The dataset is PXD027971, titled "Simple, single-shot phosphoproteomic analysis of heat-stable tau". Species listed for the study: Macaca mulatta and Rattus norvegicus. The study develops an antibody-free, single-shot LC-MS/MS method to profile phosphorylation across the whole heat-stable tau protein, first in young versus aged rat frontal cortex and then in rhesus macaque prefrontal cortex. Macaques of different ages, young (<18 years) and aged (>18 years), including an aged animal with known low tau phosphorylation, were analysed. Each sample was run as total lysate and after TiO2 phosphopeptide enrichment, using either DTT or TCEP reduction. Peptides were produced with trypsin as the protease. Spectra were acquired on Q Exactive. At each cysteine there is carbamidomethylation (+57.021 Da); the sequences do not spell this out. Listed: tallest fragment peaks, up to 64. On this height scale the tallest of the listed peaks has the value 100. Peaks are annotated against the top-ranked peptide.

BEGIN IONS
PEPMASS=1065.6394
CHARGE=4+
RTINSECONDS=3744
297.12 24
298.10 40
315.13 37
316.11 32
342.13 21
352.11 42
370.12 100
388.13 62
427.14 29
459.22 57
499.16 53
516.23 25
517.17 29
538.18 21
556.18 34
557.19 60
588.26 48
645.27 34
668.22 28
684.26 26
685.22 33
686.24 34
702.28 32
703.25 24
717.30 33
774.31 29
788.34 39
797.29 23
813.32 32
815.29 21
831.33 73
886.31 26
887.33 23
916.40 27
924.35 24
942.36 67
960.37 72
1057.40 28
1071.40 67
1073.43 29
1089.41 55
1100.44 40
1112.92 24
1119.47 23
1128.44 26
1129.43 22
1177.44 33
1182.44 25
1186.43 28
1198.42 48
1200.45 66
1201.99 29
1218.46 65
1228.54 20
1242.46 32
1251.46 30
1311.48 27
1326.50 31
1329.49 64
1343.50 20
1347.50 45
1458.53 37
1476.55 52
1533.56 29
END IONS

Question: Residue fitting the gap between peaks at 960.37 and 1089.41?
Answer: The spacing comes out at 129.04. That corresponds to glutamate (E), residue mass 129.04.

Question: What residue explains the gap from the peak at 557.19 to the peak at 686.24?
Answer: The interval measures 129.05 and matches glutamate (E), residue mass 129.04.

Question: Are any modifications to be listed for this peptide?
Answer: Modified: yes (phosphorylation on S26 and phosphorylation on S34).

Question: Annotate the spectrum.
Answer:
| m/z | ion |
|---|---|
| 557.19 | y5 |
| 686.24 | y6 +E |
| 815.29 | y7 +E |
| 886.31 | y8 +A |
| 1186.43 | y30³⁺ |
| 388.13 | b3 +EEE |
| 517.17 | b4 +E |
| 703.25 | b6 +GE |
| 831.33 | b7 +K |
| 960.37 | b8 +E |
| 1089.41 | b9 +E |
| 1218.46 | b10 +E |
| 1347.50 | b11 +E |
| 1476.55 | b12 +E |
| 1533.56 | b13 +G |
| 459.22 | y5-H3PO4 |
| 588.26 | y6-H3PO4 |
| 668.22 | y6-H2O |
| 717.30 | y7-H3PO4 |
| 788.34 | y8-H3PO4 |
| 916.40 | y9-H3PO4 |
| 516.23 | y10-H3PO4²⁺ |
| 1198.42 | y11-H3PO4 |
| 1326.50 | y12-H3PO4 |
| 1057.40 | y19-H3PO4²⁺ |
| 1343.50 | y24-H3PO4²⁺ |
| 370.12 | b3-H2O |
| 499.16 | b4-H2O |
| 556.18 | b5-H2O |
| 685.22 | b6-H2O |
| 813.32 | b7-H2O |
| 942.36 | b8-H2O |
| 1071.40 | b9-H2O |
| 1200.45 | b10-H2O |
| 1329.49 | b11-H2O |
| 1458.53 | b12-H2O |
| 887.33 | b15-NH3²⁺ |
| 297.12 | internal-EGQ-H2O |
| 298.10 | internal-EEG-H2O |
| 315.13 | internal-EGQ |
| 316.11 | internal-EEG |

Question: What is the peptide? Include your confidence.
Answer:
#1 EEEEGEKEEEEEGQEEEEEEDEGVKS(ph)DQAEEGGS(ph)EK	99%